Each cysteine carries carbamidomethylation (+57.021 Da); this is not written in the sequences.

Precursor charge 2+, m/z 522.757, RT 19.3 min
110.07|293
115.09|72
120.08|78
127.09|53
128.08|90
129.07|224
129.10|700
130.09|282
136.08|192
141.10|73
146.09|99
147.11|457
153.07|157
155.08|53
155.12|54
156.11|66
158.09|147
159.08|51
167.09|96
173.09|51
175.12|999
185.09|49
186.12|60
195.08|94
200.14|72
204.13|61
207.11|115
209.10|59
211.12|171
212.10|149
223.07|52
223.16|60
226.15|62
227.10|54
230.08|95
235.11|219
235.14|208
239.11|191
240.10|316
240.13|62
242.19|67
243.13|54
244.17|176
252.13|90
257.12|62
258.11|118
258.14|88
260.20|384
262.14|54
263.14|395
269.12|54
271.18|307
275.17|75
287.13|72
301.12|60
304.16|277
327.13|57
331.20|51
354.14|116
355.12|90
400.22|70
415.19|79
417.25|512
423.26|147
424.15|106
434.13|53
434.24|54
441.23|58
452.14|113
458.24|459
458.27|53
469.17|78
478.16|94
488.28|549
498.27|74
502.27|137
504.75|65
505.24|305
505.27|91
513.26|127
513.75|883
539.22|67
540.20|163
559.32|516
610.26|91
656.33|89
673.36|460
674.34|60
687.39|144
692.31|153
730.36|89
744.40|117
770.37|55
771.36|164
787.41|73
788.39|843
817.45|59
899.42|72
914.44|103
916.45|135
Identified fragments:
175.12  y(1) +R
304.16  y(2) +E
417.25  y(3) +L
488.28  y(4) +A
559.32  y(5) +A
673.36  y(6) +N
788.39  y(7) +N[Deamidated]
916.45  y(8) +Q
257.12  b(2) +QQ
158.09  y(1)-NH3
287.13  y(2)-NH3
400.22  y(3)-NH3
656.33  y(6)-NH3
770.37  y(7)-H2O
771.36  y(7)-NH3
899.42  y(8)-NH3
239.11  b(2)-H2O
240.10  b(2)-NH3
354.14  b(3)-H2O
355.12  b(3)-NH3
469.17  b(4)-NH3
539.22  b(5)-H2O
540.20  b(5)-NH3
610.26  b(6)-H2O
513.75  prec-H2O^2
230.08  int(N[Deamidated]N)
243.13  int(LE)
301.12  int(N[Deamidated]NA)
Peptide: QQN[Deamidated]NAALER, 98%
Chemical formula: C41H69N15O17
Species: Homo sapiens
Measured neutral mass: 1043.499 Da

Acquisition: Species of origin: Homo sapiens. Sample conditions: clinical group: histologically normal; time: adult; material: heart; extract: SDS-PAGE gel protein fractionation; method: gel fractionation, LTQ Orbitrap Elite; fraction: 16. Proteins were digested with trypsin. Method used for fragmentation: HCD.